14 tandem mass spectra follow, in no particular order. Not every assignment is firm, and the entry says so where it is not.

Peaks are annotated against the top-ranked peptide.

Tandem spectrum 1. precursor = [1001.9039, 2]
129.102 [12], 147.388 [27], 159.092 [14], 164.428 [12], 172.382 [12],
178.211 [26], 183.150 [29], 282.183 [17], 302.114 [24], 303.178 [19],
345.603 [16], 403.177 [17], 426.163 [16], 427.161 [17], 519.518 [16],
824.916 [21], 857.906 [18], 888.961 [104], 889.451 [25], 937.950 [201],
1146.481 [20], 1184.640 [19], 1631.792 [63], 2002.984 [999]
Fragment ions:
| m/z | ion |
|---|---|
| 302.114 | b2 +WD |
| 129.102 | y1-18 |
| 159.092 | immonium W |
Suggested sequence: WDFDTQEEYSAYM(ox)SSK
How sure: about even, 60%
Other possibilities: anything else (about even, 40%)

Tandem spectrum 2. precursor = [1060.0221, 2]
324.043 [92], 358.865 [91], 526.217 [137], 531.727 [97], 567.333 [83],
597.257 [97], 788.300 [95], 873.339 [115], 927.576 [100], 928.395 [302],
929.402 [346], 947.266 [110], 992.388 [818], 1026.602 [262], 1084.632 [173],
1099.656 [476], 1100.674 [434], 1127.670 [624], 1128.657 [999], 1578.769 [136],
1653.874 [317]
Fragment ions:
| m/z | ion |
|---|---|
| 992.388 | y9 |
| 1026.602 | b10 |
| 1127.670 | b11 +T |
| 928.395 | y9-64 |
| 1099.656 | a11 |
| 526.217 | internal PPSED |
| 929.402 | y9-64+i |
Suggested sequence: FASRPLIAVATPPSEDAM(ox)ET
How sure: about even, 60%
Other possibilities: anything else (about even, 40%)

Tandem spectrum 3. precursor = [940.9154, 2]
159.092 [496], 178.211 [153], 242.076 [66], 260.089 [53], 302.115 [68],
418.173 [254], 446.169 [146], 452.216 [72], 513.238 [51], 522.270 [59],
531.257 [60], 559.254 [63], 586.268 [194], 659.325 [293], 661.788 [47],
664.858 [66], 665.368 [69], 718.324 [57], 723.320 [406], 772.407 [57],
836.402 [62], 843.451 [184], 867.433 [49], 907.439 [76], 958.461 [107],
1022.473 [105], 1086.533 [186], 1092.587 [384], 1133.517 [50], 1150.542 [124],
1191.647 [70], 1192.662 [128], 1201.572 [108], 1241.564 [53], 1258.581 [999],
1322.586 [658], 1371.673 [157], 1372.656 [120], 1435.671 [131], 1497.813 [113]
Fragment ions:
| m/z | ion |
|---|---|
| 586.268 | y4 |
| 723.320 | y5 +H |
| 836.402 | y6 +I |
| 907.439 | y7 +A |
| 1022.473 | y8 +D |
| 1150.542 | y9 +Q |
| 1322.586 | y11 +GD |
| 661.788 | y11^2 |
| 1435.671 | y12 +L |
| 718.324 | y12^2 |
| 260.089 | b3 +GSD |
| 446.169 | b4 +W |
| 559.254 | b5 +L |
| 522.270 | y4-64 |
| 659.325 | y5-64 |
| 772.407 | y6-64 |
| 843.451 | y7-64 |
| 1086.533 | y9-64 |
| 1133.517 | y9-17 |
| 1258.581 | y11-64 |
| 1371.673 | y12-64 |
| 242.076 | b3-18 |
| 418.173 | a4 |
| 531.257 | a5 |
| 302.115 | internal DW |
| 159.092 | immonium W |
Suggested sequence: GSDWLGDQDAIHYM(ox)TR
How sure: almost certain, 99%
Formula: C80H117N23O28S
Intensity explained: 77%
Order not shown by the fragments: G1-D3, G6-D7, Y13-R16

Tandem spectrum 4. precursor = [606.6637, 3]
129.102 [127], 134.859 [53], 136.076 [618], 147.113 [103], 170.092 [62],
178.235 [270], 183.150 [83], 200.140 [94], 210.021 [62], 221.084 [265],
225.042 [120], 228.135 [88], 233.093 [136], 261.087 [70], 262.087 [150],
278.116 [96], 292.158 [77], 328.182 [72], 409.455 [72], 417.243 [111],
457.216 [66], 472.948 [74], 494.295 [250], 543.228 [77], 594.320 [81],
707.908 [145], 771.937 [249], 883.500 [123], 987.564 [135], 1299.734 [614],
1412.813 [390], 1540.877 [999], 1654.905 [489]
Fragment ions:
| m/z | ion |
|---|---|
| 147.113 | y1 +K |
| 417.243 | y5 |
| 1299.734 | y12 |
| 1412.813 | y13 +I |
| 1540.877 | y14 +Q |
| 1654.905 | y15 +N |
| 278.116 | b2 +YN |
| 129.102 | y1-18 |
| 200.140 | y2-18 |
| 261.087 | b2-17 |
| 883.500 | b7-18 |
| 136.076 | immonium Y |
Suggested sequence: YNQILRIEEELGAAAK
How sure: highly likely, 90%
Formula: C80H132N22O26
Intensity explained: 60%
Taxon: Trichoplusia ni
Order not shown by the fragments: L5-L11, G12-A15

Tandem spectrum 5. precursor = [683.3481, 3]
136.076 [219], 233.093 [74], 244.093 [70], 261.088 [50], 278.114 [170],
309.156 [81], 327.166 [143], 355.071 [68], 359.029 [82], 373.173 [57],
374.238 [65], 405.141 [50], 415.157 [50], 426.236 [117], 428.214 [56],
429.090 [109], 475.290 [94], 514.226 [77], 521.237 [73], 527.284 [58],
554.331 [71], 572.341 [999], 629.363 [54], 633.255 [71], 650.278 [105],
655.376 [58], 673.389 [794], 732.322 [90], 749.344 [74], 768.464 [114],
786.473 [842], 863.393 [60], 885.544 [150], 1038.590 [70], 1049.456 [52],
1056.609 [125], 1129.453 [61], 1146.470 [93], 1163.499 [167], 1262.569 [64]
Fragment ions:
| m/z | ion |
|---|---|
| 374.238 | y3 +QVK |
| 475.290 | y4 +T |
| 572.341 | y5 +P |
| 673.389 | y6 +T |
| 786.473 | y7 +L |
| 885.544 | y8 +V |
| 1056.609 | y10 +GN |
| 278.114 | b2 +YN |
| 521.237 | b5 +SGV |
| 650.278 | b6 +E |
| 749.344 | b7 +V |
| 863.393 | b8 +N |
| 1049.456 | b10 +EG |
| 1163.499 | b11 +N |
| 1262.569 | b12 +V |
| 554.331 | y5-18 |
| 655.376 | y6-18 |
| 768.464 | y7-18 |
| 1038.590 | y10-18 |
| 261.088 | b2-17 |
| 405.141 | b4-17 |
| 633.255 | b6-17 |
| 732.322 | b7-17 |
| 1146.470 | b11-17 |
| 244.093 | internal NE |
| 309.156 | internal PTQ-18 |
| 327.166 | internal PTQ |
| 373.173 | internal SGVE |
| 415.157 | internal NEGN |
| 426.236 | internal PTQV |
| 428.214 | internal TPTQ |
| 136.076 | immonium Y |
Suggested sequence: YNSGVEVNEGNVLTPTQVK
How sure: almost certain, 99%
Formula: C88H142N24O32
Intensity explained: 90%
Taxon: Trichoplusia ni
Order not shown by the fragments: Y1-N2, S3-V5, Q17-K19

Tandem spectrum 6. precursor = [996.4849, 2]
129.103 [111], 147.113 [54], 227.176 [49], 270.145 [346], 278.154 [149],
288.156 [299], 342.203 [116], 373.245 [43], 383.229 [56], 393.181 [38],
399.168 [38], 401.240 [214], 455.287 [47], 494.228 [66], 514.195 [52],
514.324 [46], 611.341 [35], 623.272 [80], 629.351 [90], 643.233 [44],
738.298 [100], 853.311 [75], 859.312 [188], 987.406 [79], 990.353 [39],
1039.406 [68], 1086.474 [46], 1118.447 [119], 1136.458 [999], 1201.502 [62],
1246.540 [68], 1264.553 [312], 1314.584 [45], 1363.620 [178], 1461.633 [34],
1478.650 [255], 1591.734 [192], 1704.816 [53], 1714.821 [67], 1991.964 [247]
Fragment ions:
| m/z | ion |
|---|---|
| 147.113 | y1 +K |
| 278.154 | y2 +M |
| 393.181 | y3 +D |
| 494.228 | y4 +T |
| 623.272 | y5 +E |
| 738.298 | y6 +D |
| 1039.406 | y8 +WD |
| 1136.458 | y9 +P |
| 1264.553 | y10 +K |
| 1363.620 | y11 +V |
| 1478.650 | y12 +D |
| 1591.734 | y13 +L |
| 1704.816 | y14 +I |
| 288.156 | b3 +SSI |
| 401.240 | b4 +I |
| 514.324 | b5 +L |
| 629.351 | b6 +D |
| 1714.821 | b15 |
| 129.103 | y1-18 |
| 1118.447 | y9-18 |
| 1246.540 | y10-18 |
| 1461.633 | y12-17 |
| 270.145 | b3-18 |
| 383.229 | b4-18 |
| 611.341 | b6-18 |
| 373.245 | a4 |
| 1991.964 | p |
| 227.176 | internal II |
| 342.203 | internal ILD |
| 399.168 | internal PWD |
| 455.287 | internal IILD |
| 514.195 | internal PWDD |
| 643.233 | internal PWDDE |
Suggested sequence: SSIILDVKPWDDETDMK
How sure: about even, 50%
Other possibilities: SSILLDVKPWDDETDMK (about even, 50%)
Mass alone cannot separate the I and L versions.

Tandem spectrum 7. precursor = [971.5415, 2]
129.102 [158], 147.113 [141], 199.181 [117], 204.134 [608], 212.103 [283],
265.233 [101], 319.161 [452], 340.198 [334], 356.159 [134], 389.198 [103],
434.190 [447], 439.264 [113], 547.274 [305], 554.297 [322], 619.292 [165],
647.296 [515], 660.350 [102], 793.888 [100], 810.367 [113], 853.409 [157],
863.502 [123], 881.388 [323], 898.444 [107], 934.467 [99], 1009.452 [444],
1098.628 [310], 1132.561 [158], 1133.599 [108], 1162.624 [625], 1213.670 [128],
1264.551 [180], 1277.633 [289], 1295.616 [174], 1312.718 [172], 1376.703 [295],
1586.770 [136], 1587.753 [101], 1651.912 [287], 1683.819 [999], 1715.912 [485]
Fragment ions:
| m/z | ion |
|---|---|
| 147.113 | y1 +K |
| 853.409 | y7 |
| 1162.624 | y10 +PLV |
| 1277.633 | y11 +D |
| 1376.703 | y12 +V |
| 1715.912 | y15 +PNK |
| 439.264 | b8^2 |
| 129.102 | y1-18 |
| 934.467 | y8-18 |
| 1098.628 | y10-64 |
| 1312.718 | y12-64 |
| 1651.912 | y15-64 |
| 199.181 | a2 |
| 340.198 | internal PNK |
| 554.297 | internal PNKVD |
Suggested sequence: ILPNKVDPLVSLMM(ox)VEK
How sure: about even, 55%
Other possibilities: ILPNKVDPLVSLM(ox)MVEK (less likely, 35%)
Too few site-determining ions to place the modification firmly.

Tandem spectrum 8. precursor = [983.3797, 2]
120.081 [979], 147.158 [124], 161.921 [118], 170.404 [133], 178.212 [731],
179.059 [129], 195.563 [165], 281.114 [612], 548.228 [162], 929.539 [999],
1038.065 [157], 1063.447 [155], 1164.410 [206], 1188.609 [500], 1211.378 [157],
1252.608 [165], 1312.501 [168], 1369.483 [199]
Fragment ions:
| m/z | ion |
|---|---|
| 281.114 | y2 +FD |
| 1164.410 | b10 |
| 120.081 | immonium F |
Suggested sequence: KEESESEDDDM(ox)GFGLFD
How sure: about even, 60%
Other possibilities: anything else (about even, 40%)

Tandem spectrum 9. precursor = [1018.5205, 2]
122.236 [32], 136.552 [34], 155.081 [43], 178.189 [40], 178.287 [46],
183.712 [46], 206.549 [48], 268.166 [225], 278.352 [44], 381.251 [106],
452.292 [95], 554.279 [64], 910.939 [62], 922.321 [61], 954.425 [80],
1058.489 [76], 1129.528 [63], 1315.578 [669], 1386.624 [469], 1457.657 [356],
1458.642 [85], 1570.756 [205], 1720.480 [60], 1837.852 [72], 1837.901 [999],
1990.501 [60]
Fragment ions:
| m/z | ion |
|---|---|
| 554.279 | y5 |
| 1058.489 | y10 |
| 1129.528 | y11 +A |
| 1315.578 | y13 +GE |
| 1386.624 | y14 +A |
| 1457.657 | y15 +A |
| 1570.756 | y16 +L |
| 1837.901 | y19 +PGL |
| 954.425 | y9-17 |
| 910.939 | y19-17^2 |
| 155.081 | internal PG |
| 268.166 | internal PGL |
| 381.251 | internal PGLL |
| 452.292 | internal PGLLA |
Suggested sequence: VVPGLLAAGEASC(cam)ASVHGANR
How sure: highly likely, 90%
Formula: C85H142N28O28S
Intensity explained: 85%
Order not shown by the fragments: P3-L5, G9-E10, S12-V16, H17-R21

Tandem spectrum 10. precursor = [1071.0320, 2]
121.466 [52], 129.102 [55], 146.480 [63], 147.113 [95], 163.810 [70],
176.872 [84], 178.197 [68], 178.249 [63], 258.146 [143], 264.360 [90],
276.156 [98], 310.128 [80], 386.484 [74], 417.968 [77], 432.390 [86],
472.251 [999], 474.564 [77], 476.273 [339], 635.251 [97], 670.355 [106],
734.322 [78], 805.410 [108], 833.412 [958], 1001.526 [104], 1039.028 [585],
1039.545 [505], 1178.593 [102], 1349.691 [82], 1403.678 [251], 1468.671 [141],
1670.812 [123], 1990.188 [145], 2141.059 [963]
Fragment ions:
| m/z | ion |
|---|---|
| 147.113 | y1 +K |
| 276.156 | y2 +E |
| 476.273 | y4 +SI |
| 472.251 | b4 |
| 670.355 | b6 +PT |
| 833.412 | b7 +Y |
| 734.322 | b13^2 |
| 129.102 | y1-18 |
| 258.146 | y2-18 |
| 1039.028 | p-64^2 |
| 2141.059 | p |
| 635.251 | internal PAGFM(ox)D |
Suggested sequence: VRTDPTYPAGFM(ox)DVVSIEK
How sure: highly likely, 90%
Formula: C95H149N23O31S
Intensity explained: 65%
Order not shown by the fragments: V1-D4, P5-T6, P8-D13, S16-I17

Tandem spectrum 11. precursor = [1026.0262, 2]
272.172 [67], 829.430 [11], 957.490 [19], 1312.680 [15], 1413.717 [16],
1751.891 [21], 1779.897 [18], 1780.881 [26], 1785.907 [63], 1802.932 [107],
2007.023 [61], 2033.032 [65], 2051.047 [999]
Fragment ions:
| m/z | ion |
|---|---|
| 272.172 | y2 +PR |
| 1802.932 | y16 |
| 1779.897 | b16 |
| 829.430 | y7-17 |
| 957.490 | y8-17 |
| 1312.680 | y11-17 |
| 1413.717 | y12-17 |
| 1785.907 | y16-17 |
| 1751.891 | a16 |
| 2051.047 | p |
Suggested sequence: FTPGAFTNQIQAAFREPR
How sure: about even, 60%
Other possibilities: anything else (about even, 40%)

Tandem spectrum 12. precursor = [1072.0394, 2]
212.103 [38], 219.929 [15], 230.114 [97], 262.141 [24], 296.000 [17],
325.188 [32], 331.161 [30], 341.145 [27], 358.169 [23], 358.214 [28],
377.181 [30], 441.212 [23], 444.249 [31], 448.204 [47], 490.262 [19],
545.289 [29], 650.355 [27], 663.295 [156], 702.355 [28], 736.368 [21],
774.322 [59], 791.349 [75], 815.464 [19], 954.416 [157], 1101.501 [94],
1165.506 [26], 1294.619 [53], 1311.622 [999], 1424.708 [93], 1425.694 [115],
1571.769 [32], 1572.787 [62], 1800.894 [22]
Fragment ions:
| m/z | ion |
|---|---|
| 262.141 | y2 +DK |
| 448.204 | y4 +GE |
| 663.295 | y6 +SQ |
| 791.349 | y7 +Q |
| 954.416 | y8 +Y |
| 1101.501 | y9 +F |
| 1311.622 | y11 +PL |
| 1424.708 | y12 +L |
| 1571.769 | y13 +F |
| 1800.894 | y15 +TQ |
| 444.249 | b4 |
| 774.322 | y7-17 |
| 325.188 | b3-18 |
| 702.355 | b6-17 |
| 212.103 | internal TQ-18 |
| 230.114 | internal TQ |
| 331.161 | internal TQT |
| 358.169 | internal QTQ |
| 358.214 | internal FLP |
| 377.181 | internal TQF |
| 490.262 | internal TQFL |
| 736.368 | internal PLFYQS |
Suggested sequence: ITQTQFLPLFYQSQGEDK
How sure: almost certain, 99%
Formula: C98H147N23O31
Intensity explained: 84%
Taxon: Trichoplusia ni
Order not shown by the fragments: I1-Q3, P8-L9, S13-Q14, G15-E16, D17-K18

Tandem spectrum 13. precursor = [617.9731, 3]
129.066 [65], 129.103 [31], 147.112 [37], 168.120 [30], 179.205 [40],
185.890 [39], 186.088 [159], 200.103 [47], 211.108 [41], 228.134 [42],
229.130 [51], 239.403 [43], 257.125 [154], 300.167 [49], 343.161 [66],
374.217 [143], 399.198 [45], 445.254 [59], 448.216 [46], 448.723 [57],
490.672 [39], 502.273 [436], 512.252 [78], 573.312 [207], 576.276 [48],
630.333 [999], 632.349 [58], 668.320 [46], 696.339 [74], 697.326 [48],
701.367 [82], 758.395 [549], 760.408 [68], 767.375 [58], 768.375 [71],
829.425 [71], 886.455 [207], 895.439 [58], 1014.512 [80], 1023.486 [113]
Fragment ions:
| m/z | ion |
|---|---|
| 374.217 | y4 |
| 445.254 | y5 +A |
| 502.273 | y6 +G |
| 573.312 | y7 +A |
| 630.333 | y8 +G |
| 701.367 | y9 +A |
| 758.395 | y10 +G |
| 829.425 | y11 +A |
| 886.455 | y12 +G |
| 1014.512 | y14 +GA |
| 228.134 | b2 +LN |
| 343.161 | b3 +D |
| 696.339 | b8 |
| 767.375 | b9 +A |
| 895.439 | b11 +AG |
| 1023.486 | b13 +AG |
| 229.130 | y2-17 |
| 300.167 | y3-17 |
| 211.108 | b2-17 |
| 129.066 | internal AG |
| 186.088 | internal AGG |
| 200.103 | internal GAA |
| 257.125 | internal AGGA |
Suggested sequence: LNDPAGGAAAGAGAGAGAGAGAAR
How sure: almost certain, 99%
Formula: C74H122N28O28
Intensity explained: 82%
Taxon: Trichoplusia ni
Order not shown by the fragments: L1-N2, P4-A8, G21-R24

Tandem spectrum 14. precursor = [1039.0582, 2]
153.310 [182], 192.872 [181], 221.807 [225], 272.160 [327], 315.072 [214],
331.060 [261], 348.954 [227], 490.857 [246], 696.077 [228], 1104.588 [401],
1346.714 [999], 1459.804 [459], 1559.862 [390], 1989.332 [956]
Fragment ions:
| m/z | ion |
|---|---|
| 1104.588 | y10 |
| 1346.714 | y12 +NQ |
| 1459.804 | y13 +I |
| 272.160 | b3 +SAL |
Suggested sequence: SALFAQINQGENITSSLRK
How sure: about even, 60%
Other possibilities: anything else (about even, 40%)

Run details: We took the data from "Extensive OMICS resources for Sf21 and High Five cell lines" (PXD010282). Organisms in this study: Spodoptera frugiperda and Trichoplusia ni. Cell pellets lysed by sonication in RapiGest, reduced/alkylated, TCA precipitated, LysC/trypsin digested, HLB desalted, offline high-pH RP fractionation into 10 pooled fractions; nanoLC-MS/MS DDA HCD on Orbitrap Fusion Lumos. Digestion of the proteins employed trypsin. Fragment peaks have been charge-reduced to 1+ wherever their charge could be determined.